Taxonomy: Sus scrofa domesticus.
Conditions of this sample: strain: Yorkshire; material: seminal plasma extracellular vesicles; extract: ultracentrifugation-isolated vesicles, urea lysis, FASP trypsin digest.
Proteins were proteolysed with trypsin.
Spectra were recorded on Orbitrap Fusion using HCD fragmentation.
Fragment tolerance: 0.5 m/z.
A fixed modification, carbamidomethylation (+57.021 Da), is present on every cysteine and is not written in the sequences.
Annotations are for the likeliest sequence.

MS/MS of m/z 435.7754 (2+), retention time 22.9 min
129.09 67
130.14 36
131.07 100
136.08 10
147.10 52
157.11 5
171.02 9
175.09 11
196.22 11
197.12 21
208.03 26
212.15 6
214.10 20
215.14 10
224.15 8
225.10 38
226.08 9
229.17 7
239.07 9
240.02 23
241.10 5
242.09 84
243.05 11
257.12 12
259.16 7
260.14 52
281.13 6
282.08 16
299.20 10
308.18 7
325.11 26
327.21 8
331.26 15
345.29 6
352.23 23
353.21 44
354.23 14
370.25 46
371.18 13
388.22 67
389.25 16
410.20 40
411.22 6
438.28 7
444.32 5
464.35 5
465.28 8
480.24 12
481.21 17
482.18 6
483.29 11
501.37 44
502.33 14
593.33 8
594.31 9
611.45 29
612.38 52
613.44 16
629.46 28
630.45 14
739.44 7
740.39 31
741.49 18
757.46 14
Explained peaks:
- y1, 147.10
- y2, 260.14
- y3, 331.26
- y4, 388.22
- y5, 501.37
- y6, 629.46
- y7, 757.46
- b2, 242.09
- b3, 370.25
- b4, 483.29
- y1-H2O, 129.09
- y7-H2O, 739.44
- b2-H2O, 224.15
- b2-NH3, 225.10
- b3-H2O, 352.23
- b3-NH3, 353.21
- b4-H2O, 465.28
- b6-H2O, 593.33
- b6-NH3, 594.31
- a2, 214.10
- b6 or y6-H2O, 611.45
- b3-NH3 iso1, 354.23
- b3 iso1, 371.18
- y4 iso1, 389.25
- y5 iso1, 502.33
- y6 iso1, 630.45
Shortlist:
#1 LQQIGALK [near certain, 99%]
Calculated mass: 869.5335 Da; Precursor mass error: +3.2 ppm; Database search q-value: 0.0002; Neutral mass: 869.536 Da; Order taken from the database: none